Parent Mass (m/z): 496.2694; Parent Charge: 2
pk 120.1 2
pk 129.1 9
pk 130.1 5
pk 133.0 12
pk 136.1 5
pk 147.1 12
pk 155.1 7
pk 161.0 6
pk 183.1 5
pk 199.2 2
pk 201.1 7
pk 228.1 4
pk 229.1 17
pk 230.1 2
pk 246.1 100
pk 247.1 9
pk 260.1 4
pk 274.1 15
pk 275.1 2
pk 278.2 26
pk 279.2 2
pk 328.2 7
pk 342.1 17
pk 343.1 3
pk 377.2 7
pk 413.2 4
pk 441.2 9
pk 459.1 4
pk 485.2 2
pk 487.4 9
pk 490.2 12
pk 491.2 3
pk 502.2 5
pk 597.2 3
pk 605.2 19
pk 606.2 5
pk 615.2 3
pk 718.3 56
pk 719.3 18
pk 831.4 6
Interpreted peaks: y1 +K at 147.1 | y2 +M at 278.2 | y3 +V at 377.2 | y4 +L at 490.2 | y5 +D at 605.2 | y6 +I at 718.3 | y7 +I at 831.4 | b2 +C[+57.0215]I at 274.1 | b4 +ID at 502.2 | b5 +L at 615.2 | y1-H2O at 129.1 | y2-H2O at 260.1 | b5-H2O at 597.2 | a1 at 133.0 | a2 at 246.1 | precursor-H2O^2 at 487.4 | y4 13C at 491.2 | y5 13C at 606.2 | y6 13C at 719.3
Matches: {"C[+57.0215]IIDLVMK": "very strong, 99%"}
Mods: carbamidomethylation on C1
Elemental formula: C43H78N10O12S2
Calculated monoisotopic mass: 990.5242 Da
Explained intensity: 72%
Species: Drosophila melanogaster
Observed mass: 990.524 Da

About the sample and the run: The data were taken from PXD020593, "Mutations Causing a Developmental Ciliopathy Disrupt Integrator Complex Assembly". The study's record names Drosophila melanogaster and Homo sapiens. Sample conditions: strain: S2. The proteins were cleaved with trypsin. Acquisition instrument: Orbitrap Fusion. Fragment masses are of low resolution, good to about 0.5 m/z.